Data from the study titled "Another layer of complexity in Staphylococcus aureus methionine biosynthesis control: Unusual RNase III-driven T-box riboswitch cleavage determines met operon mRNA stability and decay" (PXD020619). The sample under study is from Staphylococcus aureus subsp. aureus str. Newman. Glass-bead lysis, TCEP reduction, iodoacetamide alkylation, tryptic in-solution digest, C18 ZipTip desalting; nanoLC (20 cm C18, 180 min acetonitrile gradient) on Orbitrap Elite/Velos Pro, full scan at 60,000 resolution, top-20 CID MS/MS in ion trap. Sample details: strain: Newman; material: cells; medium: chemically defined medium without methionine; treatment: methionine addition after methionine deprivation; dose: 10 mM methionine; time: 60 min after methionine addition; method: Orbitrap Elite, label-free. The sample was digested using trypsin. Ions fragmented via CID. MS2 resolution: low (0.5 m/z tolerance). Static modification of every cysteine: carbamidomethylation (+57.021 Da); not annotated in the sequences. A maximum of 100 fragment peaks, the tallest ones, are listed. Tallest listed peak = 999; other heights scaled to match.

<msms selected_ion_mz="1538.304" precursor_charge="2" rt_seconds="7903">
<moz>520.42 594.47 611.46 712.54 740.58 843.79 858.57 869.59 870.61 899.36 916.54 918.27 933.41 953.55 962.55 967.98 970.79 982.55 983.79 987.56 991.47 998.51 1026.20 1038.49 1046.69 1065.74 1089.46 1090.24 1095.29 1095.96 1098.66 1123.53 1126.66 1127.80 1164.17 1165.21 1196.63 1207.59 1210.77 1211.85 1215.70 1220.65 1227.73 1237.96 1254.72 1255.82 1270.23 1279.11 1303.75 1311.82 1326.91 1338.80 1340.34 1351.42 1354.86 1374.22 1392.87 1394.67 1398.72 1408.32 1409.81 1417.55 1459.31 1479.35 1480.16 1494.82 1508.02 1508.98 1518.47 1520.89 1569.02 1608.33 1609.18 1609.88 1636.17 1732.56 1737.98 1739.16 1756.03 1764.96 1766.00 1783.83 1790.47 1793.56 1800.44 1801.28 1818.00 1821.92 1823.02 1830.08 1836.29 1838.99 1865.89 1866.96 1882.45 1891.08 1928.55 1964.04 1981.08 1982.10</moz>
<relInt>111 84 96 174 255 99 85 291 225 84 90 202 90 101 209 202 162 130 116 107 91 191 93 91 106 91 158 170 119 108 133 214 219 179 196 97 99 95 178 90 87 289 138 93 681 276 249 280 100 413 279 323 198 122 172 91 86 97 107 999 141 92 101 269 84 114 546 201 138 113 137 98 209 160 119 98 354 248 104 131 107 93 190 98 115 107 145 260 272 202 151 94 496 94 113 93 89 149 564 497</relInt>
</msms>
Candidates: {"VRELLEEEQQGPVTEQDIISYVLYPK": "99%"}
Share of listed intensity explained: 40%; Cleavages seen: 11 of 25; Protein: Pyruvate carboxylase (pycA, A0A0H3JRU9); Neutral mass: 3074.593 Da; Order not shown by the fragments: V1-L5, P12-V13, T14-E15, I18-V22, L23-K26
Assigned peaks:
mz,ion
520.42,y(4)
594.47,b(5)-NH3
611.46,b(5)
712.54,a(6)
740.58,b(6)
869.59,y(7) or b(7)
998.51,b(8)
1098.66,a(9)
1126.66,b(9)
1127.80,b(9) iso1
1210.77,y(10)
1211.85,y(10) iso1
1254.72,b(10)
1255.82,b(10) iso1
1311.82,b(11)
1338.80,y(11)
1508.02,b(13)
1508.98,b(13) iso1
1569.02,y(13)
1737.98,b(15)
1739.16,b(15) iso1
1764.96,y(15)
1766.00,y(15) iso1
1865.89,b(16)
1866.96,b(16) iso1
1964.04,b(17)-NH3
1981.08,b(17)
1982.10,b(17) iso1